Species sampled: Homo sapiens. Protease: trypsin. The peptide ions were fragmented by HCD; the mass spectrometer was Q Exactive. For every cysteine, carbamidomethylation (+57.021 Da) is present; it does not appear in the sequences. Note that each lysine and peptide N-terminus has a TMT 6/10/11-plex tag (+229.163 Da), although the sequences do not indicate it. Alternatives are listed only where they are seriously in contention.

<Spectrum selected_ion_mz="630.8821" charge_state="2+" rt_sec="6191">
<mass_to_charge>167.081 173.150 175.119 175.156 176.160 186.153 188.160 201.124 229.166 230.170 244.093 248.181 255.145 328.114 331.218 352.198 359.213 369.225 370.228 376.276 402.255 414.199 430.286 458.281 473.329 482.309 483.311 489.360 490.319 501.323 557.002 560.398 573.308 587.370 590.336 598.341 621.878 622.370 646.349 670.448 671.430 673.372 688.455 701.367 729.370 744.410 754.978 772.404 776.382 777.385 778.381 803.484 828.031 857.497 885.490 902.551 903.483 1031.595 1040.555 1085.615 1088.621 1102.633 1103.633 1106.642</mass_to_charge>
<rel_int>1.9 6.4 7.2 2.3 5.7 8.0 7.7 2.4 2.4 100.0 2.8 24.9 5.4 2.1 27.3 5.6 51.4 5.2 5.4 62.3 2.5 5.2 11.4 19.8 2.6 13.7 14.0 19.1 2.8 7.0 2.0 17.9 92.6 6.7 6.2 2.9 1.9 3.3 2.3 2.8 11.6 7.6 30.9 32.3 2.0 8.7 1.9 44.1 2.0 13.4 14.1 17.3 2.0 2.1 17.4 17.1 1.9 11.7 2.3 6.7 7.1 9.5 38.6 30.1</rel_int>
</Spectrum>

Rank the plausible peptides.
1) EVDQAIK - 99%

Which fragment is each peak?
230.170 -> whole tag | 244.093 -> internal DQ | 331.218 -> a1 | 359.213 -> b1 | 376.276 -> y1 | 414.199 -> internal VDQA | 430.286 -> a2 | 458.281 -> b2 | 489.360 -> y2 | 560.398 -> y3 | 573.308 -> b3 | 621.878 -> p-H2O^2 | 622.370 -> p-NH3^2 | 670.448 -> y4-H2O | 671.430 -> y4-NH3 | 673.372 -> a4 | 688.455 -> y4 | 701.367 -> b4 | 744.410 -> a5 | 772.404 -> b5 | 803.484 -> y5 | 857.497 -> a6 | 885.490 -> b6 | 902.551 -> y6
Apparently also in the isolation window: TAVCDIPPR, 2+, precursor 629.35. Ions: 175.119 -> y1 | 369.225 -> y3 | 402.255 -> b2 | 482.309 -> y4 | 501.323 -> b3 | 776.382 -> b5